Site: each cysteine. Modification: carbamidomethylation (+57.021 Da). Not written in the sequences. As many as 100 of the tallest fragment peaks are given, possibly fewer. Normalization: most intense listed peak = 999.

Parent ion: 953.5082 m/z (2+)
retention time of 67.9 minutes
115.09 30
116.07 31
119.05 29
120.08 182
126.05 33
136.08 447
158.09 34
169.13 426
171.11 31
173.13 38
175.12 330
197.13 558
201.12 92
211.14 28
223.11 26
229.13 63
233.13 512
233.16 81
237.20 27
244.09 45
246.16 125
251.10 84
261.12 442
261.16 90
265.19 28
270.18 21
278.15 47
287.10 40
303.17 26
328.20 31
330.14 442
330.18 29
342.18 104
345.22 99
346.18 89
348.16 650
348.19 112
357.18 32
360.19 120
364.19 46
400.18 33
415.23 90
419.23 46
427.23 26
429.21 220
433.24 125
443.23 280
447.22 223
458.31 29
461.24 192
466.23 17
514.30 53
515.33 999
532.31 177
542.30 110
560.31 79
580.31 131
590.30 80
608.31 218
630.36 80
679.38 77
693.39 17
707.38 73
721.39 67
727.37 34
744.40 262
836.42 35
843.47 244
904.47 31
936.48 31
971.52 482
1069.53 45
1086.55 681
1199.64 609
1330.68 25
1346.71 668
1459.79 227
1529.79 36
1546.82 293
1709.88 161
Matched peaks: y_1 = 175.12 | y_2 = 246.16 | y_3 = 345.22 | y_4 = 458.31 | y_5 = 515.33 | y_6 = 630.36 | y_7 = 744.40 | y_8 = 843.47 | y_9 = 971.52 | y_10 = 1086.55 | y_11 = 1199.64 | y_12 = 1346.71 | y_13 = 1459.79 | y_14 = 1546.82 | y_15 = 1709.88 | b_2 = 197.13 | b_3 = 360.19 | b_4 = 447.22 | b_5 = 560.31 | b_6 = 707.38 | y_1-17 = 158.09 | y_2-17 = 229.13 | y_3-17 = 328.20 | y_7-17 = 727.37 | y_10-17 = 1069.53 | y_13-18^2 = 721.39 | y_14-17 = 1529.79 | b_3-18 = 342.18 | b_4-18 = 429.21 | b_5-18 = 542.30 | a_2 = 169.13 | a_4 = 419.23 | a_5 = 532.31 | a_6 = 679.38 | GL internal = 171.11 | SL-28 internal = 173.13 | SL internal = 201.12 | YS-28 internal = 223.11 | PY-28 internal = 233.13 | LF-28 internal = 233.16 | DQ internal = 244.09 | YS internal = 251.10 | PY internal = 261.12 | LF internal = 261.16 | GLV internal = 270.18 | NDG internal = 287.10 | PYS-18 internal = 330.14 | SLF-18 internal = 330.18 | YSL-18 internal = 346.18 | PYS internal = 348.16 | SLF internal = 348.19 | IDQ internal = 357.18 | YSL internal = 364.19 | NDGL internal = 400.18 | PYSL internal = 461.24 | PYSLF internal = 608.31 | imm. F = 120.08 | imm. Y = 136.08
Best hit: VPYSLFIDQVNDGLVAR
P(correct): 99%
Lower-ranked matches: none
PTMs: none | Formula: C87H136N22O26 | Theoretical neutral mass: 1904.9996 Da | Precursor mass error: +1.2 ppm | Explained intensity: 91% | Bonds covered: 15 of 16 | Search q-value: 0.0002

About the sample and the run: The sample was obtained from Synechococcus elongatus PCC 7942 = FACHB-805. Experimental condition: strain: PCC 7942; material: isolated thylakoid membranes; genotype: wild type; medium: BG11; treatment: growth light (40 µmol photons m-2 s-1); time: 14 days. Enzyme used for proteolysis: trypsin. Tandem mass spectra were obtained on Q Exactive.